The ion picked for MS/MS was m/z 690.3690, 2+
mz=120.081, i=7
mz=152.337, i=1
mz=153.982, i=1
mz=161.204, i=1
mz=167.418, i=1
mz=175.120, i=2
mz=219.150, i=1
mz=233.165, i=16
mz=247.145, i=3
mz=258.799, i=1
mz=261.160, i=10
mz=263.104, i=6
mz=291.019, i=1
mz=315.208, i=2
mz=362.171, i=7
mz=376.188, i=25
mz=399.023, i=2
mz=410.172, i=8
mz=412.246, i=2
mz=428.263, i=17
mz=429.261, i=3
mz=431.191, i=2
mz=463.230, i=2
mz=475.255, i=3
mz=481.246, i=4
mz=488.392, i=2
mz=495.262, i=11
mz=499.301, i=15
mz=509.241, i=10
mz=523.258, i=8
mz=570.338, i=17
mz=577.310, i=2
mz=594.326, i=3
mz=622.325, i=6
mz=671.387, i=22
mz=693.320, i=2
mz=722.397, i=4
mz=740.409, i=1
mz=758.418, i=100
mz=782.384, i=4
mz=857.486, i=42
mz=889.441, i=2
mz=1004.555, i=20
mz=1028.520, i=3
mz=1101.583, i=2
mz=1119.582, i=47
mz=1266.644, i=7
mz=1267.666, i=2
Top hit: IFDFVSTAAPGVR - 99%
Modified residues: none
Chemical formula: C64H98N16O18
Calculated monoisotopic mass: 1378.7245 Da
Mass error: -0.8 ppm
Explained intensity: 90%
Bond coverage: 10 of 12
Taxon: Ferrimicrobium acidiphilum
Precursor neutral mass: 1378.723 Da
Order taken from the database: P10-V12
Peaks accounted for:
m/z 120.081: imm(F)
m/z 175.120: y1
m/z 219.150: internal FV-CO
m/z 233.165: a2
m/z 247.145: internal FV
m/z 261.160: b2
m/z 263.104: internal FD
m/z 362.171: internal DFV
m/z 376.188: b3
m/z 410.172: internal FDF
m/z 428.263: y4
m/z 495.262: a4
m/z 499.301: y5
m/z 509.241: internal FDFV
m/z 523.258: b4
m/z 570.338: y6
m/z 594.326: a5
m/z 622.325: b5
m/z 671.387: y7
m/z 740.409: y8-H2O
m/z 758.418: y8
m/z 857.486: y9
m/z 1004.555: y10
m/z 1119.582: y11
m/z 1266.644: y12

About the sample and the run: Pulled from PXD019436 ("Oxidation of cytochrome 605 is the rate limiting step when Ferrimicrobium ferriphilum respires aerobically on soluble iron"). The sample originates from Ferrimicrobium acidiphilum DSM 19497. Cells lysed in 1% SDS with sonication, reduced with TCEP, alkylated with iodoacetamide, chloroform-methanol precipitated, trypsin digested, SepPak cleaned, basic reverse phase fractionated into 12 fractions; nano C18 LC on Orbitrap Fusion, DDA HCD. Experimental condition: strain: DSM 19497; material: cells. Digested with trypsin. Run on Orbitrap Fusion, fragmented with HCD.